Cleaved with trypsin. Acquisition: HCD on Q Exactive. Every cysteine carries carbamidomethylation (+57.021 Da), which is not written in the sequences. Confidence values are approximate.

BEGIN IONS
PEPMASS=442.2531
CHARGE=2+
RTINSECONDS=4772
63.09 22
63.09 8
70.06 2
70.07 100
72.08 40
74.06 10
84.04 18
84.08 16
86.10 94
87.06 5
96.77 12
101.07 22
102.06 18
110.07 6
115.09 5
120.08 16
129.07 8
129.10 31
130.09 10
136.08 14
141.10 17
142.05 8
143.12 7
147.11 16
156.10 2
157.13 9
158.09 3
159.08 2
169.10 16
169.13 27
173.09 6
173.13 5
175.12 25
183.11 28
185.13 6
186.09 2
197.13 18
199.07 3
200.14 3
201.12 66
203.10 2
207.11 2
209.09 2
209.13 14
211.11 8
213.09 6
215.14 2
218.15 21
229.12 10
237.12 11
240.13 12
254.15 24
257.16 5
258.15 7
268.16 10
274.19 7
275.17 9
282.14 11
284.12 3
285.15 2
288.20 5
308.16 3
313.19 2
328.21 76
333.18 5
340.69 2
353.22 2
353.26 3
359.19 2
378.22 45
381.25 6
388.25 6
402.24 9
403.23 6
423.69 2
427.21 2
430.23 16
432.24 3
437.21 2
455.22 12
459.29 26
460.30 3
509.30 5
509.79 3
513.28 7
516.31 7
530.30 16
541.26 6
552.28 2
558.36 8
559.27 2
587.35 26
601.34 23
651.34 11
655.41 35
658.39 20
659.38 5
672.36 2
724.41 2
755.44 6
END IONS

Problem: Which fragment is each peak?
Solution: 175.12 is y1 +R; 403.23 is y3 +VE; 516.31 is y4 +L; 587.35 is y5 +A; 658.39 is y6 +A; 755.44 is y7 +P; 378.22 is y7++; 129.07 is b2 +GA; 158.09 is y1-NH3; 101.07 is a2; 240.13 is APA internal; 353.22 is PAAL internal; 70.07 is Imm-P; 72.08 is Imm-V; 84.04 is Imm-E-H2O; 86.10 is Imm-L/I; 102.06 is Imm-E

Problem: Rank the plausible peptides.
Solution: {"GAPAALVER": "highly likely, 95%"}

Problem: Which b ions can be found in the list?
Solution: b2.

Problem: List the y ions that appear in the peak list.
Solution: y1, y3, y4, y5, y6 and y7.

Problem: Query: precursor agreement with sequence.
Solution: m/z (calc) = 442.2534; error = -0.8 ppm.